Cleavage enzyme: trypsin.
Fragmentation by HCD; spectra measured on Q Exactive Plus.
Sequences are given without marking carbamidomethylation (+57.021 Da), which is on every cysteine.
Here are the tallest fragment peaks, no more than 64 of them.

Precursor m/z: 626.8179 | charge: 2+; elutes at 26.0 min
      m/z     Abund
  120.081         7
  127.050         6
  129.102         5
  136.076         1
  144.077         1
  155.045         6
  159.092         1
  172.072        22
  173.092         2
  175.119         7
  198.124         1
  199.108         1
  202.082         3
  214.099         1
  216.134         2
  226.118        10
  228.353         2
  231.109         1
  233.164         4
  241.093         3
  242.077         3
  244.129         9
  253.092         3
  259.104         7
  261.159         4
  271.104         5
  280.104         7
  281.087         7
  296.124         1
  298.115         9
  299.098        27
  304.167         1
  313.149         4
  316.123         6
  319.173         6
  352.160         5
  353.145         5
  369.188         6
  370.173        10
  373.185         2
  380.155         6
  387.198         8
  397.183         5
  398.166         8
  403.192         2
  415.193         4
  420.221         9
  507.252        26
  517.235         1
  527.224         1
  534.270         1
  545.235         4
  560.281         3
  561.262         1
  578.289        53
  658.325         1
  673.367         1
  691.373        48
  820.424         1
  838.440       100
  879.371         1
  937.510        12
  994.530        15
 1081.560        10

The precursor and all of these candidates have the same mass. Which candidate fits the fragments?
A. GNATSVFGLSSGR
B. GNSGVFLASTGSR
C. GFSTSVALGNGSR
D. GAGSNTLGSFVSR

Chosen: B (GNSGVFLASTGSR). Totals of matched b and y ions: 4 for A, 14 for B, 3 for C and 3 for D.

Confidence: 0.99
Peak labels: 838.440 is y8; 578.289 is y6; 691.373 is y7; 299.098 is b4-NH3; 507.252 is y5; 172.072 is b2; 994.530 is y10; 937.510 is y9; 1081.560 is y11; 226.118 is int. SGV-H2O; 420.221 is y4; 244.129 is int. SGV; 298.115 is b4-H2O; 398.166 is b5-NH3; 387.198 is a5; 259.104 is b3; 120.081 is Imm-F; 175.119 is y1; 155.045 is b2-NH3; 319.173 is y3; 316.123 is b4; 397.183 is b5-H2O; 415.193 is b5; 233.164 is int. FL-CO; 261.159 is int. FL; 545.235 is b6-NH3; 241.093 is b3-H2O; 242.077 is b3-NH3; 202.082 is int. NS; 560.281 is y6-H2O; 403.192 is y4-NH3; 658.325 is b7-NH3; 144.077 is a2; 673.367 is y7-H2O; 820.424 is y8-H2O; 561.262 is y6-NH3; 304.167 is int. GVF; 231.109 is a3